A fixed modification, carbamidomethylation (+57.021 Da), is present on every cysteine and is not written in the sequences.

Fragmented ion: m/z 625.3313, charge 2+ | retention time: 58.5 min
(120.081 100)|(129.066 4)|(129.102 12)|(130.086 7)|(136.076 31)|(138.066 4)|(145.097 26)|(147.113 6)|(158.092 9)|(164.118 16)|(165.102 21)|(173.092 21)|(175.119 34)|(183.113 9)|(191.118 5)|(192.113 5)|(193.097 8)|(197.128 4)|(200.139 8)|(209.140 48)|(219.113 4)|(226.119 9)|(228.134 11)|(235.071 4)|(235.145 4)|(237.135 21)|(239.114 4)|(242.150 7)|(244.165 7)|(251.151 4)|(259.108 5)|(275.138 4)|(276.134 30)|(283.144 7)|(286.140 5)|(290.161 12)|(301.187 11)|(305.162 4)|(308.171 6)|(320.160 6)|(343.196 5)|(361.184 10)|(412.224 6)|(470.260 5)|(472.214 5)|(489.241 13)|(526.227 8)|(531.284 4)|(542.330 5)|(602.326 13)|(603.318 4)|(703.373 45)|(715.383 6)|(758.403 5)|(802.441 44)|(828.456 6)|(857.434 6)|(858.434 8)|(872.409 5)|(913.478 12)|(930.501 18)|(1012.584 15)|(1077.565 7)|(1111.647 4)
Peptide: TAFQVTLQGER
Confidence: very strong, 99%
Calculated mass: 1248.6463 Da
Explained intensity: 54%
Cleavages seen: 8 of 10
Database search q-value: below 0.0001
Source protein: Sensory histidine kinase/phosphatase NtrB (ntrB, B4EZI5)
Species: Proteus mirabilis
Measured neutral mass: 1248.648 Da
Order taken from the database: T1-A2, G9-E10
Fragment ions: 175.119 (y1), 361.184 (y3), 489.241 (y4), 602.326 (y5), 703.373 (y6), 802.441 (y7), 930.501 (y8), 1077.565 (y9), 173.092 (b2), 320.160 (b3), 158.092 (y1-NH3), 472.214 (y4-NH3), 913.478 (y8-NH3), 145.097 (a2), 191.118 (int(AF-CO)), 200.139 (int(QV-CO)), 219.113 (int(AF)), 228.134 (int(QV)), 242.150 (int(LQ)), 276.134 (int(FQ)), 343.196 (int(TLQ)), 120.081 (imm(F))

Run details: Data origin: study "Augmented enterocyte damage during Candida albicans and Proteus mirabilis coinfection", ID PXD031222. Organisms in this study: Candida albicans and Proteus mirabilis HI4320. Recorded for this sample: strain: HI4320; medium: KBM cell culture medium; treatment: none (unconditioned medium); time: 5 h. The protease used was trypsin. The mass spectrometer was Q Exactive HF.